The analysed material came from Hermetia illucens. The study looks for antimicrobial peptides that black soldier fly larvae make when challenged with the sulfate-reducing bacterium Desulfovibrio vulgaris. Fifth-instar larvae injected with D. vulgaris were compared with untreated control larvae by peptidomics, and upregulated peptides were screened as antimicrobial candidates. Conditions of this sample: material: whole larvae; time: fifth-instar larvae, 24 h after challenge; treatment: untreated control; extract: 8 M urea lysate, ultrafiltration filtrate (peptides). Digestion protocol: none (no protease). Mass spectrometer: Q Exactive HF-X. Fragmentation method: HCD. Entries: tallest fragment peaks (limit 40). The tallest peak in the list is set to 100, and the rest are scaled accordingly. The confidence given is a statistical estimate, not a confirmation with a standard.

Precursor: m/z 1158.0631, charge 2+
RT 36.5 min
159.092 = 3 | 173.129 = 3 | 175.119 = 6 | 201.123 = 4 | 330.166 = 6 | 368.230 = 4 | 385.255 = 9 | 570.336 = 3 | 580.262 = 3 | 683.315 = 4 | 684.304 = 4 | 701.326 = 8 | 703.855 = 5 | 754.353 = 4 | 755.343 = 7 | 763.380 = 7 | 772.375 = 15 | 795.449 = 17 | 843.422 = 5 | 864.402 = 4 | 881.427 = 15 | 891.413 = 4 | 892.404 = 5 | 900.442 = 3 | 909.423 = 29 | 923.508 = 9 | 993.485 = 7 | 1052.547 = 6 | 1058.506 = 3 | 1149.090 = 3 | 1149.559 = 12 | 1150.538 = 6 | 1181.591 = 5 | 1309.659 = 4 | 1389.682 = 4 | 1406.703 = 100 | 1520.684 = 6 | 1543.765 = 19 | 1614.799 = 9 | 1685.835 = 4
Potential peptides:
1. SLEWNAAHPQEEQPQGQPIR (confidence 99%)
Elemental formula: C100H151N31O33
Backbone bonds with an ion: 15 of 19
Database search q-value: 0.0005
Observed mass: 2314.112 Da
Order not shown by the fragments: S1-L2, P14-Q15, G16-Q17, P18-I19
Assigned peaks:
| m/z | ion |
|---|---|
| 159.092 | imm. W |
| 173.129 | a2 |
| 175.119 | y1 |
| 201.123 | b2 |
| 330.166 | b3 |
| 368.230 | y3-NH3 |
| 385.255 | y3 |
| 570.336 | y5 |
| 683.315 | b6-H2O |
| 684.304 | b6-NH3 |
| 701.326 | b6 |
| 703.855 | y12^2+ |
| 754.353 | b7-H2O |
| 755.343 | b7-NH3 |
| 763.380 | y13-H2O^2+ |
| 795.449 | y7 |
| 843.422 | y15^2+ |
| 881.427 | a8 |
| 891.413 | b8-H2O |
| 892.404 | b8-NH3 |
| 900.442 | y16^2+ |
| 909.423 | b8 |
| 923.508 | y8 |
| 993.485 | y17^2+ |
| 1052.547 | y9 |
| 1149.559 | prec-NH3^2+ |
| 1181.591 | y10 |
| 1309.659 | y11 |
| 1389.682 | y12-NH3 |
| 1406.703 | y12 |
| 1520.684 | b13 |
| 1543.765 | y13 |
| 1614.799 | y14 |
| 1685.835 | y15 |